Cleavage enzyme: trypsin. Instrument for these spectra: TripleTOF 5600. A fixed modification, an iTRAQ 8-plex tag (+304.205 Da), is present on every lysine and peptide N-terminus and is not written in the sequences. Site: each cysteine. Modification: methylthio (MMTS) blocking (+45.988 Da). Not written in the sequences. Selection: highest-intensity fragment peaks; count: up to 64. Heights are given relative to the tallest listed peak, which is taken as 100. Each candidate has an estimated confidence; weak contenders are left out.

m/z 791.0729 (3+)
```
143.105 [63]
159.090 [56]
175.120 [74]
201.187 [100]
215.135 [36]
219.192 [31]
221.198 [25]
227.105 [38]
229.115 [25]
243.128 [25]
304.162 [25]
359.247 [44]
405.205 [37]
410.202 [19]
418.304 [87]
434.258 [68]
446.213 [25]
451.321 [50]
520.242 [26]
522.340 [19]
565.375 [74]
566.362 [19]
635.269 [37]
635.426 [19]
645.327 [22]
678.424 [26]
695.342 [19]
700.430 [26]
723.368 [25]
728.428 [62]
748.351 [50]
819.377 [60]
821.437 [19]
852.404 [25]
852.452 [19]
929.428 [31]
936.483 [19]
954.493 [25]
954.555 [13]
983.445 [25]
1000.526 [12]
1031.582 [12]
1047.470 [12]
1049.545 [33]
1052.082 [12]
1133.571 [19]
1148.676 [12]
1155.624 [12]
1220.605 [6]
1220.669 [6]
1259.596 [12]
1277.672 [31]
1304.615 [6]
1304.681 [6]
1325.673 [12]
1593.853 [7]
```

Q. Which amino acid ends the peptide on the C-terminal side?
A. Arginine, written R.

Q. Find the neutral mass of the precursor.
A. By the relation M = (m/z − 1.00728) × 3, M is 2370.197 Da.

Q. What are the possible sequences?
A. IFYPEIEEVQALDDTER - secure

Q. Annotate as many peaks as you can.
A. 175.120: y1, 304.162: y2, 405.205: y3, 410.202: y7(2+), 418.304: b1, 520.242: y4, 565.375: b2, 635.269: y5, 700.430: a3, 728.428: b3, 748.351: y6, 819.377: y7, 929.428: y8-H2O, 1304.615: y11, 1325.673: b8

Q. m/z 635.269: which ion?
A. Ion: y5. m/z: 635.269. Corresponds to the last 5 residues (DDTER), charge 1+.

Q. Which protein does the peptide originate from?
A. Deoxyuridine 5'-triphosphate nucleotidohydrolase, mitochondrial (DUT, P33316), residues 225 to 241.